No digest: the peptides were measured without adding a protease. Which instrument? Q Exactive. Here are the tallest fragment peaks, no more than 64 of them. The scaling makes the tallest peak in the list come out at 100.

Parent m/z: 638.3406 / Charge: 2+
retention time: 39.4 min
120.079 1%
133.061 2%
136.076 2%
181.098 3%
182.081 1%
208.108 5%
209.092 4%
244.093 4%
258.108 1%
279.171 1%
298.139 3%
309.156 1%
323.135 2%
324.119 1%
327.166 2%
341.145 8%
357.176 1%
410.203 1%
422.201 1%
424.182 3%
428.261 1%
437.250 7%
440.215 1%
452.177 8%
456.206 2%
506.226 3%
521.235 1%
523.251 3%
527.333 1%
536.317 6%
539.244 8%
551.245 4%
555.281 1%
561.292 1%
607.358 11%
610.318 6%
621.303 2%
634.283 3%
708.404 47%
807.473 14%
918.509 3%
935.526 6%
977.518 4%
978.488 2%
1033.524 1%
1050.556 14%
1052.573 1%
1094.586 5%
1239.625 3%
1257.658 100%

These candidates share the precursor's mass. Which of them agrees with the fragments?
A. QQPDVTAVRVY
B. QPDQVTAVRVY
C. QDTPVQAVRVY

Option: B; peptide: QPDQVTAVRVY.

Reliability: 0.99
Fragment matches: 136.076 Y immonium; 182.081 y1; 208.108 b2-H2O; 209.092 b2-NH3; 244.093 internal DQ; 323.135 b3-H2O; 324.119 b3-NH3; 341.145 b3; 428.261 internal TAVR; 437.250 y3; 440.215 internal PDQV; 452.177 b4-NH3; 536.317 y4; 551.245 b5-NH3; 607.358 y5; 708.404 y6; 807.473 y7; 918.509 y8-NH3; 935.526 y8; 977.518 b9-H2O; 978.488 b9-NH3; 1033.524 y9-NH3; 1050.556 y9; 1094.586 b10